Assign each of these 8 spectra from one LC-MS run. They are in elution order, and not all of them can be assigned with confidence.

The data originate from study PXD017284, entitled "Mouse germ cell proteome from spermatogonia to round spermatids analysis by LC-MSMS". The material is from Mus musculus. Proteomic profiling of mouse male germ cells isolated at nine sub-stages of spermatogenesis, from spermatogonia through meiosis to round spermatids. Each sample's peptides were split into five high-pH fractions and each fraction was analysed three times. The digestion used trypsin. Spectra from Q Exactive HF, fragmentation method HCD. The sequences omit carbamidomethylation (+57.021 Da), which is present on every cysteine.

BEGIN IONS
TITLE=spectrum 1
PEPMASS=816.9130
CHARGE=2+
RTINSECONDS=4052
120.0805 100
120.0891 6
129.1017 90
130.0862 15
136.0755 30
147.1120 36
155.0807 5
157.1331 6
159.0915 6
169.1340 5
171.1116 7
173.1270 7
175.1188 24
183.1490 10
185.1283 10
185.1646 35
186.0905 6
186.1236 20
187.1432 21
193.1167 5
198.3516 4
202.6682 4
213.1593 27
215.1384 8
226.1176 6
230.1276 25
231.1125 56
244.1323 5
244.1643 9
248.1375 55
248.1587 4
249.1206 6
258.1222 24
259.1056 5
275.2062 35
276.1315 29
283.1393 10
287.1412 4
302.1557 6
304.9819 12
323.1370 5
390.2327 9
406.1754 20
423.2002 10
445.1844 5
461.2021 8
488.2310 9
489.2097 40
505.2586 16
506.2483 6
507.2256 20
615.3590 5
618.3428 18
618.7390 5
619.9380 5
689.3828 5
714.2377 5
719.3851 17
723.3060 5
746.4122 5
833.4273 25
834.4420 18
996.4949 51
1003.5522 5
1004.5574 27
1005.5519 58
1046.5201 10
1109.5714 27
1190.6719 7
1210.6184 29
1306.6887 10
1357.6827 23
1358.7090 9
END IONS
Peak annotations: 120.0805 (imm(F)), 129.1017 (y1-H2O), 130.0862 (y1-NH3), 136.0755 (imm(Y)), 147.1120 (y1), 187.1432 (int. TL-CO), 215.1384 (int. TL), 231.1125 (int. FT-H2O), 248.1375 (a2), 249.1206 (int. FT), 258.1222 (b2-H2O), 259.1056 (b2-NH3), 275.2062 (y2), 276.1315 (b2), 390.2327 (y3), 406.1754 (b3-NH3), 423.2002 (b3), 488.2310 (y4-NH3), 505.2586 (y4), 507.2256 (b4-NH3), 618.3428 (y5), 719.3851 (y6), 833.4273 (y7), 996.4949 (y8), 1109.5714 (y9), 1210.6184 (y10), 1357.6827 (y11)
Leading candidate: QFFTLYNTLDDKK
Certainty: 0.99
Next best: -
Matched intensity: 61%
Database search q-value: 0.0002
Source protein: Coiled-coil domain-containing protein 93 (Ccdc93, Q7TQK5)
Position in protein: 515-527

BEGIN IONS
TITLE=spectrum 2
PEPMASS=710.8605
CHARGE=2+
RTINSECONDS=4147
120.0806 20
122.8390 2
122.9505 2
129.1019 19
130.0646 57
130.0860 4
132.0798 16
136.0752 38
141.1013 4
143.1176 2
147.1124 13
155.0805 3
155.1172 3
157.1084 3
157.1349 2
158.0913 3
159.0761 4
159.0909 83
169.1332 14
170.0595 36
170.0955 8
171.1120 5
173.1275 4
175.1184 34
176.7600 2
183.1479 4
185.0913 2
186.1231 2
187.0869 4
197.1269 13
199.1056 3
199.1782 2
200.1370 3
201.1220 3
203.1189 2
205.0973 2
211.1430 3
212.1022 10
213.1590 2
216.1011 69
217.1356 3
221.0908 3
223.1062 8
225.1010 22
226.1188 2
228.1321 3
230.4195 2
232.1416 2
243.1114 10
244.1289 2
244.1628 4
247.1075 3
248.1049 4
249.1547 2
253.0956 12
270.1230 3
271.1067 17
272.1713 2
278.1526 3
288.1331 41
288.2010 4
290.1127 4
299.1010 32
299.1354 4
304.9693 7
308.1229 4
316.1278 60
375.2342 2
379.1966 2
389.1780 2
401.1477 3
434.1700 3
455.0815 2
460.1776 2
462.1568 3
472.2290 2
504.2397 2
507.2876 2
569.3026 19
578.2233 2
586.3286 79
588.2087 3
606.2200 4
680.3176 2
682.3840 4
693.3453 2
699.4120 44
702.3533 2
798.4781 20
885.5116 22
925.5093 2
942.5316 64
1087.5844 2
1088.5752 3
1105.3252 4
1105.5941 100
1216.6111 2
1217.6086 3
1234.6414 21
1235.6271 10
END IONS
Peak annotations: 136.0752 (imm(Y)), 157.1084 (y1-H2O), 158.0913 (y1-NH3), 159.0909 (imm(W)), 173.1275 (int. SL-CO), 175.1184 (y1), 183.1479 (int. LP-CO), 201.1220 (int. SL), 211.1430 (int. LP), 212.1022 (int. PN), 213.1590 (int. VL), 221.0908 (int. YG), 226.1188 (int. GSV-H2O), 244.1289 (int. GSV), 288.1331 (a2), 288.2010 (y2), 290.1127 (int. YGS-H2O), 299.1354 (int. PNS), 308.1229 (int. YGS), 316.1278 (b2), 375.2342 (y3), 569.3026 (y5-NH3), 586.3286 (y5), 682.3840 (y6-NH3), 699.4120 (y6), 702.3533 (precursor-NH3++), 798.4781 (y7), 885.5116 (y8), 925.5093 (y9-NH3), 942.5316 (y9), 1087.5844 (y10-H2O), 1088.5752 (y10-NH3), 1105.5941 (y10), 1217.6086 (y11-NH3), 1234.6414 (y11)
Leading candidate: WEYGSVLPNSLR
Certainty: 0.99
Next best: -
Matched intensity: 58%
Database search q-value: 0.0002
Source protein: DNA replication complex GINS protein PSF1 (Gins1, Q9CZ15)
Position in protein: 92-103

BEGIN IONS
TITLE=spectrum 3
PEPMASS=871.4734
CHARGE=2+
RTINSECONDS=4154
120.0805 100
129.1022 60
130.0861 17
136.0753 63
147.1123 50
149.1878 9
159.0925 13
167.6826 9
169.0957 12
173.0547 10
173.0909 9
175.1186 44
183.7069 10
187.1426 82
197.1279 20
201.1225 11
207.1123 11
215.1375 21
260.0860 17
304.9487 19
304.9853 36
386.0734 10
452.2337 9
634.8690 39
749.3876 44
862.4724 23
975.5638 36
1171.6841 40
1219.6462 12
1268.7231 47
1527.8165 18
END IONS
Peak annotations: 136.0753 (imm(Y)), 173.0547 (int. GD), 175.1186 (y1), 187.1426 (a2), 197.1279 (b2-H2O), 215.1375 (b2), 260.0860 (int. GDS), 634.8690 (y12++), 749.3876 (y7), 862.4724 (y8), 975.5638 (y9), 1171.6841 (y11), 1268.7231 (y12), 1527.8165 (y15)
Leading candidate: TIGDSPPVLLGGPVYTR
Certainty: 0.90
Next best: -
Matched intensity: 56%
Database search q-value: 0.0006
Source protein: FERM, ARHGEF and pleckstrin domain-containing protein 2 (Farp2, Q91VS8)
Position in protein: 859-875

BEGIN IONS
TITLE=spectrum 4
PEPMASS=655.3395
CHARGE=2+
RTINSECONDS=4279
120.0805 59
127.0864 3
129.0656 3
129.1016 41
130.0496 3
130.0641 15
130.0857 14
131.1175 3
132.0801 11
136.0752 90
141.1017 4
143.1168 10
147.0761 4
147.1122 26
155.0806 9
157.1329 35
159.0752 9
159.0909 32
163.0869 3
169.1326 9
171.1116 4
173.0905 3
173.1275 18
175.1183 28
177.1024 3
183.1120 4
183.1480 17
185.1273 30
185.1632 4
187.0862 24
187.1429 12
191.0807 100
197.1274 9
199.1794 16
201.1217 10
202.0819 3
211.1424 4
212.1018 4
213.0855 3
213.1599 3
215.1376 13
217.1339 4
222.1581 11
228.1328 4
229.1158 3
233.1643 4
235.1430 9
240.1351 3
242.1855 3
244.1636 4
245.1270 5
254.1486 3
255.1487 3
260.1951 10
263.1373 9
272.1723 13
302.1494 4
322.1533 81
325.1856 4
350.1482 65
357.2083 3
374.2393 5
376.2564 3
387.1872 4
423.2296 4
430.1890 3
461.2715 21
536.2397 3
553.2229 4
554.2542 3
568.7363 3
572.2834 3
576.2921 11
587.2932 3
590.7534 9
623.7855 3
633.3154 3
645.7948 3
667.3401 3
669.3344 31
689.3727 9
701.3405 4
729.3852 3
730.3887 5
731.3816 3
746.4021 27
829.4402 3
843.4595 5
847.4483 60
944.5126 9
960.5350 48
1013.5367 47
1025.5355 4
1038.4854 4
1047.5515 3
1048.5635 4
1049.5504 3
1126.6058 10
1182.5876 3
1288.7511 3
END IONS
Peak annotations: 129.1016 (y1-H2O), 130.0857 (y1-NH3), 136.0752 (imm(Y)), 147.1122 (y1), 159.0909 (imm(W)), 242.1855 (y2-H2O), 260.1951 (y2), 322.1533 (a2), 350.1482 (b2), 357.2083 (y3-NH3), 374.2393 (y3), 387.1872 (int. TGLD), 430.1890 (int. LDSN), 461.2715 (y4), 576.2921 (y5), 689.3727 (y6), 729.3852 (y7-NH3), 746.4021 (y7), 829.4402 (y8-H2O), 847.4483 (y8), 960.5350 (y9)
Leading candidate: YWITGLDSNLK
Certainty: 0.99
Next best: -
Matched intensity: 43%
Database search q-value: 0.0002
Source protein: MAX gene-associated protein (Mga, A2AWL7)
Position in protein: 110-120

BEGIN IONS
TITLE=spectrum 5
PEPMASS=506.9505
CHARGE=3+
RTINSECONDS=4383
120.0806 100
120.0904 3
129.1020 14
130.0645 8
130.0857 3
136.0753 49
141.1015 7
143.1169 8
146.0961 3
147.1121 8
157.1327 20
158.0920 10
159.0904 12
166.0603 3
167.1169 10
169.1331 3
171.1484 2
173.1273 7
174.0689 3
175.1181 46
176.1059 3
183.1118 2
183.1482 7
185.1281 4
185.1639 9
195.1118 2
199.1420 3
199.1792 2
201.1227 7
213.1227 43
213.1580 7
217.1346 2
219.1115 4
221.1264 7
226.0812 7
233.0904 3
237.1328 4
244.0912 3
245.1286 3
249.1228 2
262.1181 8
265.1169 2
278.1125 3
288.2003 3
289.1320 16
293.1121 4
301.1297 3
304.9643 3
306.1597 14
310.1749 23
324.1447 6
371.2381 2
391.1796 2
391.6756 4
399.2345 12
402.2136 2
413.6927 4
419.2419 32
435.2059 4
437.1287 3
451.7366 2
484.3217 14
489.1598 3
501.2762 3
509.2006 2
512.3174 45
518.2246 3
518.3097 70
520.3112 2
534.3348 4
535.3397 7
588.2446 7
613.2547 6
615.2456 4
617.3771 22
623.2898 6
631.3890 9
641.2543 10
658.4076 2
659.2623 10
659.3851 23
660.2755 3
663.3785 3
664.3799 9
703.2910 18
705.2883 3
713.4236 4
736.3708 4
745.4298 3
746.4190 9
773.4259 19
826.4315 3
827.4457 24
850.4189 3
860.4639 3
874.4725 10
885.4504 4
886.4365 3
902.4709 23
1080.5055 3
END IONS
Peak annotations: 120.0806 (imm(F)), 158.0920 (y1-NH3), 171.1484 (int. VV-CO), 175.1181 (y1), 185.1639 (int. VI-CO), 199.1420 (int. VV), 213.1580 (int. VI), 217.1346 (int. IM-CO), 226.0812 (int. NE-H2O), 244.0912 (int. NE), 245.1286 (int. IM), 262.1181 (int. FN), 289.1320 (y2-NH3), 306.1597 (y2), 371.2381 (a3), 399.2345 (b3), 402.2136 (y3-NH3), 419.2419 (y3), 451.7366 (b7++), 484.3217 (a4), 501.2762 (b8++), 512.3174 (b4), 518.3097 (y4), 617.3771 (y5), 631.3890 (a5), 659.3851 (b5), 745.4298 (a6), 746.4190 (y6), 773.4259 (b6), 860.4639 (y7), 874.4725 (a7), 885.4504 (b7-NH3), 902.4709 (b7)
Leading candidate: RELLFNEVVIMR
Certainty: 0.99
Next best: -
Matched intensity: 54%
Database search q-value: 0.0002

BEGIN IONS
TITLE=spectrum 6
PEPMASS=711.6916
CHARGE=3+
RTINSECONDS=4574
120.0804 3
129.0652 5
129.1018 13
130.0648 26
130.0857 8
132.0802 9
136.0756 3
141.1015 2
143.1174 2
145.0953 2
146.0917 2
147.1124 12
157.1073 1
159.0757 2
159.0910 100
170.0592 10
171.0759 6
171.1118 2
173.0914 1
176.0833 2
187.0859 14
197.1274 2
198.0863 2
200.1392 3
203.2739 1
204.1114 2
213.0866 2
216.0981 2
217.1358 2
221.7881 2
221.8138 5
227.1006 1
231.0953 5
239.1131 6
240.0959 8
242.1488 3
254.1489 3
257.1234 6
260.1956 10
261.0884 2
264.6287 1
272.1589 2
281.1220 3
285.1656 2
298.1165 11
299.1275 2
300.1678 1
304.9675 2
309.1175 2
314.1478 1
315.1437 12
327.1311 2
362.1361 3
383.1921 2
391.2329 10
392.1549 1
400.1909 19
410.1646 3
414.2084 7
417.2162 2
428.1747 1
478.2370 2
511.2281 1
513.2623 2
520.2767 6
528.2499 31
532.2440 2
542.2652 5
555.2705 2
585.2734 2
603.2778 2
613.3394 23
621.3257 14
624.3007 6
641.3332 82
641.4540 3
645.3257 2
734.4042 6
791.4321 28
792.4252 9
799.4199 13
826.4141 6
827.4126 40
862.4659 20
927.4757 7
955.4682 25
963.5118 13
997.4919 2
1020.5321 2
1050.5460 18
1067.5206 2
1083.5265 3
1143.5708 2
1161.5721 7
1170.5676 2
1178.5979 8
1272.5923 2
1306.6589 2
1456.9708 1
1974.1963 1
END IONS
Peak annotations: 129.0652 (int. AG), 129.1018 (y1-H2O), 130.0857 (y1-NH3), 143.1174 (int. GL-CO), 145.0953 (int. TA-CO), 147.1124 (y1), 159.0910 (imm(W)), 171.1118 (int. GL), 173.0914 (int. TA), 198.0863 (int. QS-H2O), 213.0866 (int. TE-H2O), 216.0981 (int. QS), 231.0953 (int. TE), 242.1488 (int. QL), 254.1489 (int. GLT-H2O), 257.1234 (int. QQ), 260.1956 (y2), 261.0884 (int. EM), 264.6287 (b4++), 272.1589 (int. GLT), 285.1656 (b2), 300.1678 (int. LW), 315.1437 (int. WQ), 362.1361 (int. TEM), 391.2329 (y3), 400.1909 (b3), 414.2084 (b6++), 478.2370 (b7++), 511.2281 (b4-NH3), 520.2767 (y4), 528.2499 (b4), 542.2652 (b8++), 613.3394 (a5), 621.3257 (y5), 624.3007 (b5-NH3), 641.3332 (b5), 645.3257 (y12-NH3++), 734.4042 (y6), 791.4321 (y7), 799.4199 (a6), 827.4126 (b6), 862.4659 (y8), 927.4757 (a7), 955.4682 (b7), 963.5118 (y9), 1050.5460 (y10), 1083.5265 (b8), 1161.5721 (y11-NH3), 1170.5676 (b9), 1178.5979 (y11), 1306.6589 (y12)
Leading candidate: RQDQLWQQSTAGLTEMLK
Certainty: 0.99
Next best: -
Matched intensity: 76%
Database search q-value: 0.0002
Source protein: Midasin (Mdn1, A2ANY6)
Position in protein: 4365-4382

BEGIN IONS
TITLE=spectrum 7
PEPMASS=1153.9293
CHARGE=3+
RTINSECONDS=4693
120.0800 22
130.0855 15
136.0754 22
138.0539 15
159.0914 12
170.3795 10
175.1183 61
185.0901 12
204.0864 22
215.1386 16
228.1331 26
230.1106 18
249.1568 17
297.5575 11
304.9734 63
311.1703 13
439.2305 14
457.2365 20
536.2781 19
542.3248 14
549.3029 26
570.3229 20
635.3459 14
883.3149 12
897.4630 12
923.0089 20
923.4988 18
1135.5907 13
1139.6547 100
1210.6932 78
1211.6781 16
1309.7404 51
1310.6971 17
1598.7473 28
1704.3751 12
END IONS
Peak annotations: 175.1183 (y1), 185.0901 (int. SP), 215.1386 (int. LT), 228.1331 (b2), 230.1106 (int. TQ), 311.1703 (b3-H2O), 439.2305 (b4-H2O), 457.2365 (b4), 536.2781 (int. PGPGQV), 542.3248 (a5), 570.3229 (b5), 923.0089 (y19++), 1139.6547 (y11), 1210.6932 (y12), 1309.7404 (y13), 1598.7473 (b15-NH3)
Leading candidate: NLTQIPDSDNMVVTSPGPGQVVAPVSGNNLGILR
Certainty: 0.60
Next best: -

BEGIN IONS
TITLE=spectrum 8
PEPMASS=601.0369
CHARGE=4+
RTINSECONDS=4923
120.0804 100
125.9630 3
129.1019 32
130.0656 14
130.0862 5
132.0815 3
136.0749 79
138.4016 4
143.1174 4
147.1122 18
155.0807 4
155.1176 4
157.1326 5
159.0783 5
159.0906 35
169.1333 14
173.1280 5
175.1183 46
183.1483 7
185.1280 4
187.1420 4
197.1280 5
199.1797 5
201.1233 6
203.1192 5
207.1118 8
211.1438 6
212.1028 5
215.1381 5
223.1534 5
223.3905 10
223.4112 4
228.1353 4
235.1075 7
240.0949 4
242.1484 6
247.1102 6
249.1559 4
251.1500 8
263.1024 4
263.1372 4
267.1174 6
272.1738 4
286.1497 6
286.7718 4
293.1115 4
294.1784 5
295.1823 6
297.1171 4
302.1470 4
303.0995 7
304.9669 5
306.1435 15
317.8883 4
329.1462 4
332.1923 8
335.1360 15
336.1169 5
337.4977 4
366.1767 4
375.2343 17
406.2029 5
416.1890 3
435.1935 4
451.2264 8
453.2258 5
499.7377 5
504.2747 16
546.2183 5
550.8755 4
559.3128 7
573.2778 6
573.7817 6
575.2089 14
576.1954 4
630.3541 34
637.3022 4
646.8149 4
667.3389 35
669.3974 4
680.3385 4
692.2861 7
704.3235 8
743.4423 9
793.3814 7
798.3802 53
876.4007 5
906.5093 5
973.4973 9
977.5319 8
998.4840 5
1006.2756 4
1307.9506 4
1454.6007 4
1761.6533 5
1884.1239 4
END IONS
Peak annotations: 120.0804 (imm(F)), 136.0749 (imm(Y)), 159.0906 (imm(W)), 169.1333 (int. PV-CO), 173.1280 (int. SL-CO), 175.1183 (y1), 197.1280 (int. PV), 201.1233 (int. SL), 211.1438 (b2-NH3), 235.1075 (int. DF-CO), 263.1024 (int. DF), 293.1115 (int. YE), 375.2343 (y3), 499.7377 (b8++), 504.2747 (y4), 573.2778 (b9++), 573.7817 (b9++ iso1), 646.8149 (b10++), 667.3389 (y5), 704.3235 (b11++), 793.3814 (b13-H2O++), 798.3802 (y6), 998.4840 (b8)
Leading candidate: KVNWHDFAFFDPVMYESLR
Certainty: 0.99
Next best: -
Matched intensity: 50%
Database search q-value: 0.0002
Source protein: E3 ubiquitin-protein ligase UBR5 (Ubr5, Q80TP3)
Position in protein: 2555-2573